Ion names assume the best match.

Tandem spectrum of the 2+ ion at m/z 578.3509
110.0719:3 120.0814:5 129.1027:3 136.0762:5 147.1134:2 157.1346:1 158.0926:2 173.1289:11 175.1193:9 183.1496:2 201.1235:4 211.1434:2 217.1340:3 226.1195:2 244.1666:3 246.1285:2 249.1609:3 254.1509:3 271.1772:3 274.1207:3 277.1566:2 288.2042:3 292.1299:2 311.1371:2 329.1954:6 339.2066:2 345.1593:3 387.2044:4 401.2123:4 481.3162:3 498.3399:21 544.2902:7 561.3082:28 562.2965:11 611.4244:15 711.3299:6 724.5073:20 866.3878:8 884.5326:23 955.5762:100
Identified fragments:
175.1193  y1 +R
288.2042  y2 +L
498.3399  y4 +PL
611.4244  y5 +L
724.5073  y6 +L
884.5326  y7 +C[+57.0215]
955.5762  y8 +A
201.1235  b2 +TV
158.0926  y1-NH3
271.1772  y2-NH3
481.3162  y4-NH3
254.1509  b3-H2O
173.1289  a2
244.1666  a3
183.1496  internal LP-CO
211.1434  internal LP
246.1285  internal C[+57.0215]L-CO
274.1207  internal C[+57.0215]L
345.1593  internal AC[+57.0215]L
387.2044  internal C[+57.0215]LL
Assignment: TVAC[+57.0215]LLPLLR
Estimated probability: 99%
Mods: carbamidomethylation on C4; Elemental formula: C52H94N14O13S; Monoisotopic mass: 1154.6846 Da; Precursor error: +2.3 ppm; Intensity explained: 69%; Cleavages seen: 7 of 9; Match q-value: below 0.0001; Organism: Toxoplasma gondii; Order not fixed by the main ion series: T1-V2, P7-L8

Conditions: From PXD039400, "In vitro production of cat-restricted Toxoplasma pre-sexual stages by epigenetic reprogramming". The study covers Homo sapiens and Toxoplasma gondii RH. Conditions of this sample: strain: RH AP2XII-1 mAID / AP2XI-2 mAID; material: infected human foreskin fibroblast cells; genotype: AP2XII-1 and AP2XI-2 conditional double knockdown (auxin-inducible degron); treatment: indole-3-acetic acid (AP2 depletion); time: 48 h; medium: DMEM with 10% fetal bovine serum. Proteolytic enzyme: trypsin. The instrument used was Q Exactive HF.